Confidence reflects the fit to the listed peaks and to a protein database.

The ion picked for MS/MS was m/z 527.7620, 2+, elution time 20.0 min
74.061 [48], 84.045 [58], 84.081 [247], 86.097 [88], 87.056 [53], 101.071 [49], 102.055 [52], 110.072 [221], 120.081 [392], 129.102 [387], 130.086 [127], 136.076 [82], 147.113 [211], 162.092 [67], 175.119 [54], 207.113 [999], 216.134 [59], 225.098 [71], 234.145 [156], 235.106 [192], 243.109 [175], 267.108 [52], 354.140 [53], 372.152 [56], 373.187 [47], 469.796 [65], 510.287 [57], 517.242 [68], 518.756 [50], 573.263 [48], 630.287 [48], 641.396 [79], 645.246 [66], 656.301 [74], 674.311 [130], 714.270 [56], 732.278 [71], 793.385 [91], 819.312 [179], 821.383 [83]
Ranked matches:
#1 RTDEATFSK	99%
Monoisotopic mass: 1053.5091 Da; Error: +0.3 ppm; Matched intensity: 44%; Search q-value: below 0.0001; Taxon: Mus musculus; Observed mass: 1053.509 Da; Residues whose order the peaks leave open: R1-D3, E4-A5
Assignments: 74.061 is imm T, 84.045 is imm E-H2O, 84.081 is imm K-NH3, 102.055 is imm E, 120.081 is imm F, 129.102 is y1-H2O, 130.086 is y1-NH3, 147.113 is y1, 216.134 is y2-H2O, 234.145 is y2, 373.187 is b3, 518.756 is parent-H2O++, 573.263 is b5, 656.301 is b6-H2O, 674.311 is b6, 793.385 is a7, 821.383 is b7
Probable second peptide in the scan: SFSSSADEHS [z=2] - 235.106 is b2, 243.109 is y2, 372.152 is y3, 645.246 is y6, 732.278 is y7, 819.312 is y8

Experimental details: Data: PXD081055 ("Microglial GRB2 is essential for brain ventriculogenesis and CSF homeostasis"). The sample was sourced from Mus musculus. Conditions of this sample: material: whole brain; genotype: microglia-specific Grb2 knockout (Cx3cr1-Cre Grb2 fl/fl); health: hydrocephalus. Protein cleavage by trypsin. The peptide ions were fragmented by HCD; the mass spectrometer was Q Exactive Plus.